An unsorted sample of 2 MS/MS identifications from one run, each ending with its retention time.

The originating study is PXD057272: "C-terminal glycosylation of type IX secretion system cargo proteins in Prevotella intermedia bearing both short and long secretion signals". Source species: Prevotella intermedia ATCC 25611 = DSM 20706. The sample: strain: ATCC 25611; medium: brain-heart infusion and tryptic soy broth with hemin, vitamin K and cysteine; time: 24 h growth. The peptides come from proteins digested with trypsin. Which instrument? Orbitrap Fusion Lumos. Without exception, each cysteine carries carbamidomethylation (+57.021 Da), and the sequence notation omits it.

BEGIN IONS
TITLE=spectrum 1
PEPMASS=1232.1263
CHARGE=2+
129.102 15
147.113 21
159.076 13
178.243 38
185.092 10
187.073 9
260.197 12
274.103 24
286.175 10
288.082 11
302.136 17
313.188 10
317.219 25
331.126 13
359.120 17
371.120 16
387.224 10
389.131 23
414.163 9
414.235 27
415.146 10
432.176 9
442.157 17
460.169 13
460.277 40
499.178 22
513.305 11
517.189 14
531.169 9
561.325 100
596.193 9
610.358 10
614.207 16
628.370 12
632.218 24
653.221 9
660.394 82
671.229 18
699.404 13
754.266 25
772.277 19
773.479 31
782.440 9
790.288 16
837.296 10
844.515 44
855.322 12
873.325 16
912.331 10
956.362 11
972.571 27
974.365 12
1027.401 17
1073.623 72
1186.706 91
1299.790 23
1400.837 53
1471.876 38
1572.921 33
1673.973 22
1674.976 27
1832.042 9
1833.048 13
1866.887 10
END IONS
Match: TGDDAGDGTTTATILTQAIVTE[Methyl]GLK (very likely, 90%)
Fragment matches:
y1	147.113
y2	260.197
y3	317.219
y4	460.277
y5	561.325
y6	660.394
y7	773.479
y8	844.515
y9	972.571
y10	1073.623
y11	1186.706
y12	1299.790
y13	1400.837
y14	1471.876
y15	1572.921
y16	1673.973
y18	1832.042
b2	159.076
b3	274.103
b4	389.131
b5	460.169
b6	517.189
b7	632.218
b9	790.288
y1-H2O	129.102
b4-H2O	371.120
b5-H2O	442.157
b6-H2O	499.178
b7-H2O	614.207
b8-H2O	671.229
b9-H2O	772.277
b10-H2O	873.325
b11-H2O	974.365
a5	432.176
int. DA	187.073
int. ATI	286.175
int. GDD	288.082
int. TE[Methyl]G	302.136
int. QAI	313.188
int. GDGT	331.126
int. GDDA	359.120
int. TATI	387.224
int. LTQA	414.235
y16 iso1	1674.976
y18 iso1	1833.048
Eluted at 58.7 min

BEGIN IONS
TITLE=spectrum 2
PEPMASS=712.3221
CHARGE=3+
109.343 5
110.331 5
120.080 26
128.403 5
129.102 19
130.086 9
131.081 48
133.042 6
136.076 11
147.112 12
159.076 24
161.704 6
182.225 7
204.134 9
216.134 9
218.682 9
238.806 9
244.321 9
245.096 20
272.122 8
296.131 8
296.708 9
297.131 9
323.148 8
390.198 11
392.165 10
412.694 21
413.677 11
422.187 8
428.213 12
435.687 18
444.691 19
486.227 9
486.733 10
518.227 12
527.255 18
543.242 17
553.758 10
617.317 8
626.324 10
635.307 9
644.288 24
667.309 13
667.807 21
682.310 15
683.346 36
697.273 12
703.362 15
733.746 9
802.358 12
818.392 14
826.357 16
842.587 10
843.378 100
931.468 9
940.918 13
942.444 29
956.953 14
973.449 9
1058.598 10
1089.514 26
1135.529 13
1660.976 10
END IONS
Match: SAPSKDDTPM[Oxidation]FVCGVNHEK (very likely, 95%)
Fragment matches:
y1	147.112
y4	527.255
y5	626.324
y6	683.346
y7	843.378
y7 2+	422.187
y8	942.444
y9	1089.514
y11 2+	667.309
b2	159.076
b8	802.358
y1-H2O	129.102
y1-NH3	130.086
y7-NH3	826.357
y7-NH3 2+	413.677
y11-CH4SO 2+	635.307
a2	131.081
int. SK	216.134
int. PM[Oxidation]	245.096
int. PM[Oxidation]F	392.165
int. PSKD	428.213
int. PSKDD	543.242
int. PSKDDT	644.288
immonium F	120.080
immonium C(cam)	133.042
y11 2+ iso1	667.807
Eluted at 24.7 min